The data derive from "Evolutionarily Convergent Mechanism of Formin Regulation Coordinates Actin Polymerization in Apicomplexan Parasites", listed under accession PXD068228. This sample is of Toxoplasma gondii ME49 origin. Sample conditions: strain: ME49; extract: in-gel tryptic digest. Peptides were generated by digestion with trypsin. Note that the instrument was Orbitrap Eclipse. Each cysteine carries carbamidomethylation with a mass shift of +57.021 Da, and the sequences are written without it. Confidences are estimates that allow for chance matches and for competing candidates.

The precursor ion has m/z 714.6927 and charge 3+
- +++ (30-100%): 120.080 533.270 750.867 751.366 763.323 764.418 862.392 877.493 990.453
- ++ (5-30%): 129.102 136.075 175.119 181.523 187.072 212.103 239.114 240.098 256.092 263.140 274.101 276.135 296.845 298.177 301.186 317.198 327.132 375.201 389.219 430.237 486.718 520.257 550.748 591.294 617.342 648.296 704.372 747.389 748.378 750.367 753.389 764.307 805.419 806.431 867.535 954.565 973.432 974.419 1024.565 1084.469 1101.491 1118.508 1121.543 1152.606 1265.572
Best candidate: KQFVNFLFQQVDDSEAAR [very high]
Formula: C96H144N26O30 | Error: +1.0 ppm | Backbone bonds with an ion: 11 of 17 | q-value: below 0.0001 | From protein: Strictosidine synthase subfamily protein (TGME49_289580, S8F003) | Residues whose order the peaks leave open: K1-N5, S14-E15
Marked peaks:
ion	m/z
y1	175.119
y3	317.198
y5	533.270
y6	648.296
y7	763.323
y8	862.392
y9	990.453
y10	1118.508
y11	1265.572
b5	617.342
b6	764.418
b7	877.493
b8	1024.565
b9	1152.606
y9-NH3	973.432
y9-H2O++	486.718
y10-NH3	1101.491
y10-H2O++	550.748
b2-H2O++	120.080
b6-NH3	747.389
internal QF	276.135
internal QFV	375.201
internal LFQ	389.219